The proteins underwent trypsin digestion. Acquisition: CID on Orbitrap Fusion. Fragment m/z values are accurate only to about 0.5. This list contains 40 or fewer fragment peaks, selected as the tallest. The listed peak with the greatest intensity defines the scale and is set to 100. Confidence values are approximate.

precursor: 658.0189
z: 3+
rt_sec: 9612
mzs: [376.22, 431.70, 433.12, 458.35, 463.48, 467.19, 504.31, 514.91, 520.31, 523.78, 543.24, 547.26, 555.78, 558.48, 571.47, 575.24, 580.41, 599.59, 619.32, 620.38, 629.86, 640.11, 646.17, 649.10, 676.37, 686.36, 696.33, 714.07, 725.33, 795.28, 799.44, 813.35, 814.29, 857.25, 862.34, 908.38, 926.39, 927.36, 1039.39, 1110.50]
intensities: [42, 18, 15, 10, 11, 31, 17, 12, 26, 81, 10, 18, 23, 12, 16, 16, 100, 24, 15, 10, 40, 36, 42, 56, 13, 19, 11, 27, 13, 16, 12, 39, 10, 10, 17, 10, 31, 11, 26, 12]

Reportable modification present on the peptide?
Yes, record a TMT 6/10/11-plex tag on K15.

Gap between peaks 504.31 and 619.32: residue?
Gap of 115.01 observed, consistent with residue mass 115.03 for aspartate (D).

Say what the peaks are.
376.22 y1 | 431.70 y5²⁺ | 467.19 y6²⁺ | 504.31 y2 | 514.91 y7-H2O²⁺ | 520.31 b9²⁺ | 523.78 y7²⁺ | 555.78 b10²⁺ | 580.41 y8²⁺ | 619.32 y3 | 629.86 y9²⁺ | 686.36 y10²⁺ | 696.33 b6-H2O | 795.28 b7-H2O | 813.35 b7 | 814.29 b7 M+1 | 862.34 y5 | 908.38 b8-H2O | 926.39 b8 | 927.36 b8 M+1 | 1039.39 b9 | 1110.50 b10

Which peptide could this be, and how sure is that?
1. EQDDLLVLLADQDQK(tmt) - 99%

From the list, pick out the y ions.
y1, y2, y3, y5, y6, y7, y8, y9 and y10.

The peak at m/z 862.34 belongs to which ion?
m/z 862.34 corresponds to y5, i.e. the last 5 residues (DQDQK), charge 1+.

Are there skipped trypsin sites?
No.

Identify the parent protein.
General vesicular transport factor p115 (USO1, O60763), residues 905 to 919.